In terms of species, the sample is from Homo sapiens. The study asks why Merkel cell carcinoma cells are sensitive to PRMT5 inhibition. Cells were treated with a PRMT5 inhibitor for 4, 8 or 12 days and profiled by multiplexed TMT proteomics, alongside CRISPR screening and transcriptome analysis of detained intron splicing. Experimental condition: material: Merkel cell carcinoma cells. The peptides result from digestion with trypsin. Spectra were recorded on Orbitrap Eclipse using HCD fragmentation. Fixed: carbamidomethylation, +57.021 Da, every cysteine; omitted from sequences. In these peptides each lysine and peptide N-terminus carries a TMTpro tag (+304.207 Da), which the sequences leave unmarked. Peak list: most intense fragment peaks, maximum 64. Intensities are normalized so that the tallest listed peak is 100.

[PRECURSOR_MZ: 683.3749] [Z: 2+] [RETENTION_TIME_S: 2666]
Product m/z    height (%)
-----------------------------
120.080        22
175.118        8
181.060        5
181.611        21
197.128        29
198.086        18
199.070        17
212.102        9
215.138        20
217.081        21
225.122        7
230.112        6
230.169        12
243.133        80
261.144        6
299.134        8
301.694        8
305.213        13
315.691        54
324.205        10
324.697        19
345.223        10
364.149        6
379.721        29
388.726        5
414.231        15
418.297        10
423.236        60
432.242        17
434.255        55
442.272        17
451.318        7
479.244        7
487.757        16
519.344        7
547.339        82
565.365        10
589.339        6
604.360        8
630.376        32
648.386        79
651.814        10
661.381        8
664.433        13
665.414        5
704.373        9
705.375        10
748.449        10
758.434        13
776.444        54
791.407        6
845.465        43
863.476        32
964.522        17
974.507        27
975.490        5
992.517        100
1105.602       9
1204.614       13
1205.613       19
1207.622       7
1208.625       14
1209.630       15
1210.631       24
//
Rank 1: ELTQSELEL
Est. probability: 99%
Mods: only the fixed ones
Formula: C53[13C]7H101N11[15N]2O22
Monoisotopic mass: 1364.7360 Da
Precursor mass error: -0.5 ppm
Cleavages seen: 7 of 8
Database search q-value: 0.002
Stretches of unproven order: E8-L9
Matched peaks: LT-18 internal (197.128); SE-18 internal (199.070); TQ-18 internal (212.102); LT internal (215.138); SE internal (217.081); TQ internal (230.112); y_2-18 (243.133); y_2 (261.144); whole tag (305.213); b_1 (434.255); a_2 (519.344); b_2 (547.339); b_3-18 (630.376); b_3 (648.386); a_4 (748.449); b_4-18 (758.434); b_4 (776.444); b_5-18 (845.465); b_5 (863.476); a_6 (964.522); b_6-18 (974.507); b_6-17 (975.490); b_6 (992.517); b_7 (1105.602)